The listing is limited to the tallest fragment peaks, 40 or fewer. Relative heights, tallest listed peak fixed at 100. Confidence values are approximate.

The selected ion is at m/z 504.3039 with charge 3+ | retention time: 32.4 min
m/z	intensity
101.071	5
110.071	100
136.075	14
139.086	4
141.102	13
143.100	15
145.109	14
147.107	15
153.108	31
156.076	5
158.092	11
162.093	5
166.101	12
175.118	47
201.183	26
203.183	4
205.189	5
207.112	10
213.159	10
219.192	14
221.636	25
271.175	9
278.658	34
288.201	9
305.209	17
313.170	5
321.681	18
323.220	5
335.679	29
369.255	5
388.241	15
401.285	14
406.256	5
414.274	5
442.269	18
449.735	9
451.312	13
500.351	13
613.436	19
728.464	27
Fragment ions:
imm H 110.071
y1-NH3 158.092
y1 175.118
internal LV 213.159
b1++ 221.636
y2-NH3 271.175
b2++ 278.658
y2 288.201
whole tag 305.209
b3++ 335.679
y3 401.285
a1 414.274
b1 442.269
b5++ 449.735
y4 500.351
y5 613.436
y6 728.464
ID: [iTRAQ8plex]-HNNLDLVIIR
Conf.: almost certain
PTMs: an iTRAQ 8-plex tag on the N-terminus; Calculated mass: 1509.8934 Da; Matched intensity: 60%; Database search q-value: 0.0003

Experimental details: The enzyme used for digestion was trypsin. Run on Q Exactive.